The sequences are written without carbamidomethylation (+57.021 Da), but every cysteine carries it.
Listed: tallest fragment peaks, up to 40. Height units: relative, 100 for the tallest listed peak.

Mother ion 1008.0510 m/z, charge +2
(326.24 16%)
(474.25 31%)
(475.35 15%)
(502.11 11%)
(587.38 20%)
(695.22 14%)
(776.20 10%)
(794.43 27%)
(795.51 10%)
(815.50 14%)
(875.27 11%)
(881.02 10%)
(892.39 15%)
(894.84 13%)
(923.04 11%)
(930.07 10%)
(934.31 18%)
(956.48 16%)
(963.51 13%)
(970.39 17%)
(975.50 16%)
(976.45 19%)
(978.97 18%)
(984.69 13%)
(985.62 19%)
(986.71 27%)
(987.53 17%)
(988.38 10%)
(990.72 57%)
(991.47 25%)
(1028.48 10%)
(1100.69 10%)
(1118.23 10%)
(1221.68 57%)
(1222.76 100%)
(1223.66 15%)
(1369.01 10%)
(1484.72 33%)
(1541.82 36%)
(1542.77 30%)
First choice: VDFLGDFPLPVEVIPMAR
ID confidence: fairly confident
Formula: C95H147N21O25S; Precursor error: +13.7 ppm; Backbone bonds with an ion: 4 of 17; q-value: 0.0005; Stretches of unproven order: V1-F7, P8-V11, E12-V13, P15-R18
Peaks accounted for:
(326.24 16%) (?)
(474.25 31%) (y4)
(475.35 15%) (?)
(502.11 11%) (?)
(587.38 20%) (y5)
(695.22 14%) (?)
(776.20 10%) (?)
(794.43 27%) (b7)
(795.51 10%) (b7 isotope)
(815.50 14%) (y7)
(875.27 11%) (?)
(881.02 10%) (?)
(892.39 15%) (?)
(894.84 13%) (?)
(923.04 11%) (?)
(930.07 10%) (?)
(934.31 18%) (?)
(956.48 16%) (?)
(963.51 13%) (?)
(970.39 17%) (?)
(975.50 16%) (?)
(976.45 19%) (?)
(978.97 18%) (?)
(984.69 13%) (?)
(985.62 19%) (?)
(986.71 27%) (?)
(987.53 17%) (?)
(988.38 10%) (?)
(990.72 57%) (?)
(991.47 25%) (?)
(1028.48 10%) (?)
(1100.69 10%) (?)
(1118.23 10%) (?)
(1221.68 57%) (y11)
(1222.76 100%) (?)
(1223.66 15%) (?)
(1369.01 10%) (?)
(1484.72 33%) (?)
(1541.82 36%) (b14)
(1542.77 30%) (b14 isotope)

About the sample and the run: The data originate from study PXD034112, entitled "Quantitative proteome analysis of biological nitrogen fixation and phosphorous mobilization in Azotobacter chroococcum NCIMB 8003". Experimental condition: organism: Azotobacter chroococcum; strain: NCIMB 8003; material: cells. Protease: trypsin. MS/MS on Orbitrap Fusion, fragmentation by CID. Fragment m/z values are accurate only to about 0.5.